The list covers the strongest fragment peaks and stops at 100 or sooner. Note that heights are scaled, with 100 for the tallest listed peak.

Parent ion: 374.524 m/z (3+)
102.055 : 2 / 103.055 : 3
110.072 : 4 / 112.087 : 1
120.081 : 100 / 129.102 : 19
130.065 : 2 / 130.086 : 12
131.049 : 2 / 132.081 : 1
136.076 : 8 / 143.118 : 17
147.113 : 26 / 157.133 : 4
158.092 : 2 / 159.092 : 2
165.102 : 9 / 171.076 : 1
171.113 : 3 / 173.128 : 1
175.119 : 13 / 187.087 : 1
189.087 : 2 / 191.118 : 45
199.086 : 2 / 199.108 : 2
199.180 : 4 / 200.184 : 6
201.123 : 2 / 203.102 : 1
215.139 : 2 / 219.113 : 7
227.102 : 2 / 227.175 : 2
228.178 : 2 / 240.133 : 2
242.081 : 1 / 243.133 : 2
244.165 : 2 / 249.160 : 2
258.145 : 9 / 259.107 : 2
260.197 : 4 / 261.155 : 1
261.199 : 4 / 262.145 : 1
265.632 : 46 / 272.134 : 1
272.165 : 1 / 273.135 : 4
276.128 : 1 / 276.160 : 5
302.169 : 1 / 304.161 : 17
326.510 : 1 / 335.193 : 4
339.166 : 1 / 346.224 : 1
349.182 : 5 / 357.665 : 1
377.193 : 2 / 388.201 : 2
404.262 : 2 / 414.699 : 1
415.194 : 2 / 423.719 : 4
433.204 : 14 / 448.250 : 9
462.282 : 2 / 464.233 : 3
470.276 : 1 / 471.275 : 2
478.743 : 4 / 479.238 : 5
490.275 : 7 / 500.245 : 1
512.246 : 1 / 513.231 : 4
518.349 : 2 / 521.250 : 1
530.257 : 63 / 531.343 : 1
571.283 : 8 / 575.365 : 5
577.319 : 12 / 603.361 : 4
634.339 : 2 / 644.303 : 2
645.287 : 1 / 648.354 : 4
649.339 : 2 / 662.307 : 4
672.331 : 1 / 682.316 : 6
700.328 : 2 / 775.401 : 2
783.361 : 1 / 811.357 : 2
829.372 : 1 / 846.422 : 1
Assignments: 147.113: y(1) +K, 276.160: y(2) +E, 662.307: y(5) +DRD, 775.401: y(6) +L, 388.201: y(6)²⁺, 423.719: y(7)²⁺ +A, 846.422: b(7), 129.102: y(1)-H2O, 130.086: y(1)-NH3, 258.145: y(2)-H2O, 187.087: y(3)-H2O²⁺, 530.257: y(4)-NH3, 265.632: y(4)-NH3²⁺, 644.303: y(5)-H2O, 645.287: y(5)-NH3, 478.743: y(8)-H2O²⁺, 479.238: y(8)-NH3²⁺, 259.107: b(2)-NH3, 829.372: b(7)-NH3, 414.699: b(7)-H2O²⁺, 415.194: b(7)-NH3²⁺, 272.134: int DR, 500.245: int LDRD, 102.055: imm E, 112.087: imm R-NH3, 120.081: imm F
Top hit: FQALDRDEK
Match confidence: 0.95
Mods: none; Formula: C48H76N14O17; Calculated monoisotopic mass: 1120.5513 Da; Bond coverage: 5 of 8; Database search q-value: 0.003; Protein: Calcineurin B homologous protein 2 (Chp2, Q9D869); Species: Mus musculus; Neutral mass: 1120.550 Da; Order taken from the database: F1-Q2, D5-D7

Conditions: In terms of species, the sample is from Mus musculus. Sample details: genotype: wild type; material: intestine; extract: integral membrane fraction (carbonate-extracted); time: adult. Proteolytic enzyme: trypsin.